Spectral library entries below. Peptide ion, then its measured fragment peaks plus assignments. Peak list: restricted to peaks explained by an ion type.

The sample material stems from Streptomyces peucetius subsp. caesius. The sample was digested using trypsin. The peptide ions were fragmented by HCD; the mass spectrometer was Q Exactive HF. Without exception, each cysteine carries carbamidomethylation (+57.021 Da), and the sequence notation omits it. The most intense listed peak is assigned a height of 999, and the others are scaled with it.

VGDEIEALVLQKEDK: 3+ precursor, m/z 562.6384
129.103	506	a2
130.087	227	y1-NH3
147.113	213	y1
157.097	372	b2
262.139	327	y2
272.123	224	b3
302.098	978	int(GDE)
314.169	271	int(IEA)
373.172	373	y3-H2O
391.181	220	y3
519.278	535	y4
647.334	250	y5
760.422	999	y6
793.913	225	y14 2+
859.490	902	y7
972.564	488	y8
1043.610	599	y9
1172.649	579	y10
Est. probability: 0.99

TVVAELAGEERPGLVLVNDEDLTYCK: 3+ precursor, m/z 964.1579
201.087	165	int(AE)
201.124	999	b2
268.166	145	int(PGL)
300.155	310	int(VAE)
300.193	385	b3
307.144	629	y2
314.170	383	int(AEL)
324.102	117	int(YC)
371.231	142	b4
413.241	136	int(VAEL)
470.208	450	y3
482.261	186	b5-H2O
571.252	289	y4
684.338	394	y5
799.366	162	y6
928.406	203	y7
1010.997	115	y17 2+
1104.041	628	b21 2+
1139.560	375	y20 2+
1155.601	186	b11
1157.471	249	y9
1196.102	253	y21 2+
1256.533	161	y10
1260.622	112	y22 2+
1296.134	194	y23 2+
1345.670	167	y24 2+
1369.625	122	y11
1735.831	127	y15
Est. probability: 0.99